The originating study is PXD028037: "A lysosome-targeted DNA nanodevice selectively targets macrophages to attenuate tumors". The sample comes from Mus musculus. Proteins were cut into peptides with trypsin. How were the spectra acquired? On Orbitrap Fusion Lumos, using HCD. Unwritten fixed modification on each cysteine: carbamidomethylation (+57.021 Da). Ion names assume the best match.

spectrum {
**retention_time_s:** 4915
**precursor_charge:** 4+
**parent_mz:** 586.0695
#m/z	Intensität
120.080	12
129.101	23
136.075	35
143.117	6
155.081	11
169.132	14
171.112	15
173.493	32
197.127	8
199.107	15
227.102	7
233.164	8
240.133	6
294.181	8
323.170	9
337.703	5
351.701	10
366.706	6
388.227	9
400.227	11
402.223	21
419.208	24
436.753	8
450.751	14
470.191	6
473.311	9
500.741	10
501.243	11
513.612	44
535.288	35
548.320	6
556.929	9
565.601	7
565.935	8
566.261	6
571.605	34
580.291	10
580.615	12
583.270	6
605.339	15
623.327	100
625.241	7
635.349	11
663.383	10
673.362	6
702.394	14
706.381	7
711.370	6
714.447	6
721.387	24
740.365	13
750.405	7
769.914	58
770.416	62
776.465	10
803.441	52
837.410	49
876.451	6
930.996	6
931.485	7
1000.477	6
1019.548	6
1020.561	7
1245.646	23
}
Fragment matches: 535.288 -> y5+; 663.383 -> y6+ +K; 776.465 -> y7+ +L; 1019.548 -> y9+ +NE; 1245.646 -> y11+ +PE; 623.327 -> y11++; 721.387 -> y13++ +PV; 769.914 -> y14++ +P; 513.612 -> y14+++; 930.996 -> y18++; 199.107 -> b2+ +TP; 635.349 -> b7+; 366.706 -> b8++ +P; 803.441 -> b9+ +A; 402.223 -> b9++; 450.751 -> b10++ +P; 129.101 -> y1-H2O+; 171.112 -> a2+; 155.081 -> internal PG; 169.132 -> internal PV-CO; 197.127 -> internal PV; 227.102 -> internal PE; 294.181 -> internal PPV; 323.170 -> internal PGPA; 470.191 -> internal PENE; 548.320 -> internal PKPGPA; 583.270 -> internal PENEL; 711.370 -> internal PENELK; 120.080 -> immonium F; 770.416 -> y14++ isotope; 1020.561 -> y9+ isotope
Best hit: TPGPKPGPAPPVPENELKPGFSK
Probability correct: 99%
Runners-up: none
Modifications: none
Elemental formula: C108H169N27O31
Intensity explained: 61%
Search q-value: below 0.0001
From protein: FYN-binding protein 1 (Fyb1, O35601)